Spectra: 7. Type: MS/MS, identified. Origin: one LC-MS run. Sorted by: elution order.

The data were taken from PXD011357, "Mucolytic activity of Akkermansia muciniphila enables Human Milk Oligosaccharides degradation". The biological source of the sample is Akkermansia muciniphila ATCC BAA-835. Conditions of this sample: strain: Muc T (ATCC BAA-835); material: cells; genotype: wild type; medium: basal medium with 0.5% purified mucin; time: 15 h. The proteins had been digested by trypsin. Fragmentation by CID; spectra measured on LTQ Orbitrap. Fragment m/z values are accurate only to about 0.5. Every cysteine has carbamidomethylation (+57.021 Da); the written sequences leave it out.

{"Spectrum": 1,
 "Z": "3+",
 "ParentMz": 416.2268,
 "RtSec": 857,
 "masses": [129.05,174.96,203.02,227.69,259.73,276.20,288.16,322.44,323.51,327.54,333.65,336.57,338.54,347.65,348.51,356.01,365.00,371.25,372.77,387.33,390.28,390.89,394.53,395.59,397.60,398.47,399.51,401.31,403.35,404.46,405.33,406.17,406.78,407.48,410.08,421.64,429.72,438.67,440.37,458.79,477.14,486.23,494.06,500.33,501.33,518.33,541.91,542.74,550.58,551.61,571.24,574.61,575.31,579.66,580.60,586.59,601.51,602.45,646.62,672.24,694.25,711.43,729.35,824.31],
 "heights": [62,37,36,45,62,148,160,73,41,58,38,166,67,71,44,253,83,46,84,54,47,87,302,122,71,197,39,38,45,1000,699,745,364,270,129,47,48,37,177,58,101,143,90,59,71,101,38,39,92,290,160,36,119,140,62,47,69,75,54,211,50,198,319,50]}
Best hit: KLEEATGIETR - confident, 99%
Modifications: none; Elemental formula: C52H91N15O20; Theoretical neutral mass: 1245.6565 Da; From protein: ATP-dependent 6-phosphofructokinase (pfkA, B2UL30)
Explained peaks:
- 276.20: y2
- 518.33: y4
- 575.31: y5
- 288.16: y5++
- 438.67: y8++
- 371.25: b3
- 571.24: b5
- 672.24: b6
- 336.57: b6++
- 729.35: b7
- 486.23: b9++

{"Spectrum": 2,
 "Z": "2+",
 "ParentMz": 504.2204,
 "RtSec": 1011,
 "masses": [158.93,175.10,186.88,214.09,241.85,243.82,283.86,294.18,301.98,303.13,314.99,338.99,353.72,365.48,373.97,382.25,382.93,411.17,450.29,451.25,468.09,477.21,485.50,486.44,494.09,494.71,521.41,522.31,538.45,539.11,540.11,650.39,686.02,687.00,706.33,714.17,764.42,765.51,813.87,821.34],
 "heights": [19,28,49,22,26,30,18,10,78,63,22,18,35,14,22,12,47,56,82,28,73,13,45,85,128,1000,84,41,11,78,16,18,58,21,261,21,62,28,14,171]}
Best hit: DADPEGEFK - fairly confident, 90%
Modifications: none; Elemental formula: C43H62N10O18; Theoretical neutral mass: 1006.4244 Da; From protein: Large ribosomal subunit assembly factor BipA (bipA, B2UQ24)
Explained peaks:
- 294.18: y2
- 706.33: y6
- 353.72: y6++
- 821.34: y7
- 411.17: y7++
- 186.88: b2
- 301.98: b3
- 714.17: b7

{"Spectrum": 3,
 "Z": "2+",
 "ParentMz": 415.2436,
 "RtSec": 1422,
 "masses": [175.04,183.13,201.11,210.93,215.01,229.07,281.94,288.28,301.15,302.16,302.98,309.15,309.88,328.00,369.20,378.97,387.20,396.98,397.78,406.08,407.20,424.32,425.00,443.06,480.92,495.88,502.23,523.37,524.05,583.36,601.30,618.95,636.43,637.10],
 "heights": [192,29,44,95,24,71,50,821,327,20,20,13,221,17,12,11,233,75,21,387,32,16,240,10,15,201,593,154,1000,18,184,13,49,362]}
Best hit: EVVDVLR - confident, 99%
Modifications: none; Elemental formula: C36H64N10O12; Theoretical neutral mass: 828.4705 Da; From protein: 2-amino-3-ketobutyrate coenzyme A ligase (kbl, B2ULD3)
Explained peaks:
- 175.04: y1
- 288.28: y2
- 387.20: y3
- 502.23: y4
- 601.30: y5
- 301.15: y5++
- 229.07: b2
- 210.93: b2-H2O
- 425.00: b4-H2O
- 201.11: a2
- 406.08: prec-H2O++

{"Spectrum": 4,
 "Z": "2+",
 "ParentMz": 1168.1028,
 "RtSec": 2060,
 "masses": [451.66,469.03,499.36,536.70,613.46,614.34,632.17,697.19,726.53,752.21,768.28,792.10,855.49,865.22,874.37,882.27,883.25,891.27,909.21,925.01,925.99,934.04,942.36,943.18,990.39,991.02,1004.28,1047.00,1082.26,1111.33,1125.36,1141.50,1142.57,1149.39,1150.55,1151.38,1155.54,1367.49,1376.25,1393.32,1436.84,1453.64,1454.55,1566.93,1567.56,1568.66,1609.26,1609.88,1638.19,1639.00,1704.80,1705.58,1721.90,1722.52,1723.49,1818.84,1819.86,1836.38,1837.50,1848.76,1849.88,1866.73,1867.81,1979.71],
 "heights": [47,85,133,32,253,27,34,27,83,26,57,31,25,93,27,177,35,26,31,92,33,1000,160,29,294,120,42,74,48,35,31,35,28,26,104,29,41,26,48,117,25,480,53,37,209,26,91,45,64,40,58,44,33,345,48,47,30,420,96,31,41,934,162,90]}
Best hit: NGAIIPMANPSNNVSEINPNLR - confident, 99%
Modifications: none; Elemental formula: C98H163N31O33S; Theoretical neutral mass: 2334.1750 Da; From protein: Glycoside hydrolase family 31 (Amuc_1008, B2UQU9)
Explained peaks:
- 499.36: y4
- 613.46: y5
- 726.53: y6
- 855.49: y7
- 942.36: y8
- 1155.54: y10
- 1453.64: y13
- 1567.56: y14
- 1866.73: y17
- 934.04: y17++
- 1979.71: y18
- 990.39: y18++
- 1047.00: y19++
- 469.03: b5
- 697.19: b7
- 768.28: b8
- 882.27: b9
- 1393.32: b14
- 1722.52: b17
- 1848.76: y17-H2O
- 925.01: y17-H2O++
- 865.22: b9-NH3
- 1704.80: b17-H2O
- 1818.84: b18-H2O
- 614.34: y5 isotope
- 883.25: b9 isotope
- 943.18: y8 isotope
- 1454.55: y13 isotope
- 1568.66: y14 isotope
- 1723.49: b17 isotope
- 1819.86: b18-H2O isotope
- 1867.81: y17 isotope

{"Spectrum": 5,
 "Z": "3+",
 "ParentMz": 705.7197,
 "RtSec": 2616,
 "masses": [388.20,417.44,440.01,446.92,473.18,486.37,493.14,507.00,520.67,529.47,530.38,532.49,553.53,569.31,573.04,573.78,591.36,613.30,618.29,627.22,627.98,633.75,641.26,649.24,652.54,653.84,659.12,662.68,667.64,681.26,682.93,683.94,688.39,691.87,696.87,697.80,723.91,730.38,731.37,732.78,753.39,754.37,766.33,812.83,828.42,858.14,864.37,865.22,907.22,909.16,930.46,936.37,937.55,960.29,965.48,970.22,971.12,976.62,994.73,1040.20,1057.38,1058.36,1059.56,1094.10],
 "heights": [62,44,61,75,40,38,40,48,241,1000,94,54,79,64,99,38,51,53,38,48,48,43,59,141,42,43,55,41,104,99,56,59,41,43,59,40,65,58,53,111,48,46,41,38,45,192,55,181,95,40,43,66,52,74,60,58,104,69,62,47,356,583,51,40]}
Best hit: SATKGDGIQLSPPVIFSLER - fairly confident, 90%
Modifications: none; Elemental formula: C94H155N25O30; Theoretical neutral mass: 2114.1372 Da; From protein: Large ribosomal subunit assembly factor BipA (bipA, B2UQ24)
Explained peaks:
- 960.29: y8
- 1057.38: y9
- 573.04: y10++
- 864.37: y16++
- 858.14: b9
- 1058.36: b11
- 529.47: b11++
- 732.78: b15++
- 520.67: b11-H2O++
- 667.64: b14-NH3++ or b14-H2O++
- 971.12: b19++ or b10

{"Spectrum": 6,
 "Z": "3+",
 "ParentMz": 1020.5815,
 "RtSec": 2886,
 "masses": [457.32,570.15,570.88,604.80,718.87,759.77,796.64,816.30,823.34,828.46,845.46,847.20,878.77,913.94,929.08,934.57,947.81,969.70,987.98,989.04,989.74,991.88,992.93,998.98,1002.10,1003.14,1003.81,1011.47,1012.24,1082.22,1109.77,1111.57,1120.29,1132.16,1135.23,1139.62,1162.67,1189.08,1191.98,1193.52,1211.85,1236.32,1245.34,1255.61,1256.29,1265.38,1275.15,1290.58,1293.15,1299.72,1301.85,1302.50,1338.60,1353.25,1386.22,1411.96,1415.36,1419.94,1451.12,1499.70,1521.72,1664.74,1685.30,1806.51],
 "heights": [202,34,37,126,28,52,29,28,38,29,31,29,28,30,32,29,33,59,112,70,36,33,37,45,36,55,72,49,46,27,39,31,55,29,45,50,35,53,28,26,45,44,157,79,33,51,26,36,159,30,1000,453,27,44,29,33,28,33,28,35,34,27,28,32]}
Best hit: LSDILLGEKIPLDVVNEQTGEIIIPANR - fairly confident, 90%
Modifications: none; Elemental formula: C136H231N35O44; Theoretical neutral mass: 3058.6914 Da; From protein: DNA-directed RNA polymerase subunit beta (rpoB, B2UQY2)
Explained peaks:
- 457.32: y4
- 796.64: y7
- 1211.85: y11
- 969.70: b9
- 1245.34: b23++
- 1301.85: b24++
- 1293.15: b12 or b24-H2O++

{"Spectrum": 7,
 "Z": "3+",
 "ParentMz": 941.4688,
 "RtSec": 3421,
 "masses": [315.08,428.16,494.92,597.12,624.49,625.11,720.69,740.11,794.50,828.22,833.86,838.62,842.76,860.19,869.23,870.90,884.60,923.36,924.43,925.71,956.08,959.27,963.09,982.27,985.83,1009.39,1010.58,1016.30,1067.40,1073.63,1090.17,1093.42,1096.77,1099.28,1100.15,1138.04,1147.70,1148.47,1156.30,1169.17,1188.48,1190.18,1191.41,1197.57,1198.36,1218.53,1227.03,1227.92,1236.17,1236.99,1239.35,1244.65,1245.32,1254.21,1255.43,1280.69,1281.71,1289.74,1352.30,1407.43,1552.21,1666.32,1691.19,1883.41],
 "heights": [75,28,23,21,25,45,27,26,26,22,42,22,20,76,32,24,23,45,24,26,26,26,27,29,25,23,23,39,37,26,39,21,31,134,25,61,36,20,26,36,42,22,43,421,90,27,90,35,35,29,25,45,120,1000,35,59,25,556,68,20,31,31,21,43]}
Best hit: GALQAAIDESSINSTFDELSDMVIAPK - fairly confident, 90%
Modifications: none; Elemental formula: C121H196N30O45S; Theoretical neutral mass: 2821.3692 Da
Explained peaks:
- 315.08: y3
- 428.16: y4
- 860.19: y8
- 833.86: y15++
- 1099.28: y20++
- 1191.41: y22++
- 1227.03: y23++
- 625.11: b7
- 740.11: b8
- 869.23: b9
- 1156.30: b12
- 1197.57: b23++
- 1254.21: b24++
- 1289.74: b25++
- 720.69: b15-H2O++
- 1016.30: b20-H2O++
- 1245.32: b24-H2O++